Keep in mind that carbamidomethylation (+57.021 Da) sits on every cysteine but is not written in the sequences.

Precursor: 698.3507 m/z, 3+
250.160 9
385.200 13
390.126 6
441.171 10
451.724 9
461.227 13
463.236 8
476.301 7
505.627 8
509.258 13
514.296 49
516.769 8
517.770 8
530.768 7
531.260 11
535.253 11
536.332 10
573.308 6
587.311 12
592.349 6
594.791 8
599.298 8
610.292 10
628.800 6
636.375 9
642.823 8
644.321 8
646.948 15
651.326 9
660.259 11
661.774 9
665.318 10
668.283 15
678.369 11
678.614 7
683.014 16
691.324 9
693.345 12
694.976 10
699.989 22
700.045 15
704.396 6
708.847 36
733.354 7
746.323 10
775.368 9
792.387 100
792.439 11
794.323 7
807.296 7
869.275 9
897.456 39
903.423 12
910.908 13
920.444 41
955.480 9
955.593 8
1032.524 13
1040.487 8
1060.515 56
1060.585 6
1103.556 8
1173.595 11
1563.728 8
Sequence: ALQLHGGYGYLQDYPLER (prob. 0.90)
PTMs: none | Monoisotopic mass: 2092.0378 Da | Mass error: -3.6 ppm | Intensity explained: 46% | Taxon: Caulobacter vibrioides | Specificity: one end was not made by the enzyme | Residues whose order the peaks leave open: A1-G9, P15-R18
What each peak is:
250.160 9 ?
385.200 13 ?
390.126 6 ?
441.171 10 ?
451.724 9 y7-H2O++
461.227 13 ?
463.236 8 ?
476.301 7 ?
505.627 8 ?
509.258 13 ?
514.296 49 y4+
516.769 8 ?
517.770 8 ?
530.768 7 b10++
531.260 11 ?
535.253 11 ?
536.332 10 ?
573.308 6 ?
587.311 12 b11++
592.349 6 ?
594.791 8 ?
599.298 8 ?
610.292 10 ?
628.800 6 ?
636.375 9 ?
642.823 8 b12-NH3++
644.321 8 ?
646.948 15 ?
651.326 9 b12++
660.259 11 ?
661.774 9 ?
665.318 10 ?
668.283 15 ?
678.369 11 ?
678.614 7 ?
683.014 16 ?
691.324 9 ?
693.345 12 ?
694.976 10 ?
699.989 22 ?
700.045 15 ?
704.396 6 ?
708.847 36 b13++
733.354 7 ?
746.323 10 ?
775.368 9 y6-NH3+
792.387 100 y6+
792.439 11 ?
794.323 7 ?
807.296 7 ?
869.275 9 ?
897.456 39 b9+
903.423 12 y7-NH3+
910.908 13 ?
920.444 41 y7+
955.480 9 ?
955.593 8 ?
1032.524 13 a10+
1040.487 8 ?
1060.515 56 b10+
1060.585 6 ?
1103.556 8 ?
1173.595 11 b11+
1563.728 8 ?

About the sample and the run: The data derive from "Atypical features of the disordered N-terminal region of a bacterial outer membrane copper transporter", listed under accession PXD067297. The sample analysed here came from Caulobacter vibrioides NA1000. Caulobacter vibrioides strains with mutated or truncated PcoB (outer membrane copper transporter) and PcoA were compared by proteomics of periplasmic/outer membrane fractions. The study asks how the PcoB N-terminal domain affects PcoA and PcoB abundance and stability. Digest: trypsin. Measured on timsTOF Pro.